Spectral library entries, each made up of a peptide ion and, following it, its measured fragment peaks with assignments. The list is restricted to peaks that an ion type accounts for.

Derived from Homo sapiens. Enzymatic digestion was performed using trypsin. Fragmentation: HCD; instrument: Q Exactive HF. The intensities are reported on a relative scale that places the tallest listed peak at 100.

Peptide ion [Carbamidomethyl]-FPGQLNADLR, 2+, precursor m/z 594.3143
86.097[16] immonium L/I
101.071[4] immonium Q
120.081[4] immonium F
155.081[5] int PG
175.119[9] y1
177.102[100] a1
274.156[6] a2
283.142[12] int PGQ
288.203[66] y2
396.222[3] int PGQL
403.228[4] y3
474.267[6] y4
483.754[4] y9-NH3 2+
487.228[4] b4
492.268[31] y9 2+
588.311[27] y5
701.396[24] y6
829.456[7] y7
886.474[56] y8
983.527[62] y9
Est. probability: 85%

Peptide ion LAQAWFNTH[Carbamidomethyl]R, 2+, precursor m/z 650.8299
101.071[79] immonium Q
110.072[35] immonium H
120.081[33] immonium F
157.134[32] a2
159.092[25] immonium W
175.119[53] y1
185.128[34] b2
200.103[29] int AQ
271.140[12] int AQA
313.188[47] b3
369.200[15] y2
384.225[20] b4
459.222[12] y6 2+
470.248[14] y3
549.768[25] y8-H2O 2+
550.259[41] y8-NH3 2+
558.770[19] y8 2+
584.289[34] y4
594.290[33] y9 2+
731.359[94] y5
917.438[100] y6
988.476[92] y7
1116.534[21] y8
Est. probability: 90%

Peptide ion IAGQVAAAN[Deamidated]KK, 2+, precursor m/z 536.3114
84.045[11] immonium Q-NH3
84.081[42] immonium K-NH3
86.097[100] immonium L/I
101.071[17] immonium Q
129.102[59] y1-H2O
130.086[18] y1-NH3
147.113[39] y1
157.134[43] a2
185.128[44] b2
257.125[12] int AGQ
275.209[24] y2
370.209[13] b4
444.253[15] y9 2+
479.767[31] y10 2+
532.310[15] y5
603.347[42] y6
702.416[35] y7
887.494[44] y9
958.532[23] y10
Est. probability: 95%

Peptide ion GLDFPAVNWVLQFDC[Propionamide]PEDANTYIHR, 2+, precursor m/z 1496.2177
268.166[10] int PAV
286.139[18] b3
312.179[24] y2
382.209[15] int PAVN
400.198[13] int VNW
425.261[14] y3
568.288[13] int PAVNW
588.326[10] y4
601.299[9] b6
667.355[12] int PAVNWV
672.371[8] a7
689.374[11] y5
700.370[15] b7
797.381[10] b8-NH3
803.419[13] y6
814.416[12] b8
874.453[69] y7
983.465[12] b9-NH3
989.480[18] y8
1000.486[16] b9
1082.532[13] b10-NH3
1099.559[15] b10
1215.576[61] y10
1280.111[17] y21 2+
1353.645[12] y22 2+
1389.625[100] y11
1487.712[22] prec-NH3 2+
1504.652[44] y12
1651.723[67] y13
1762.766[25] y14-NH3
1779.789[52] y14
1892.876[92] y15
1991.935[41] y16
2178.025[26] y17
2292.067[43] y18
2559.236[9] y21
Est. probability: 90%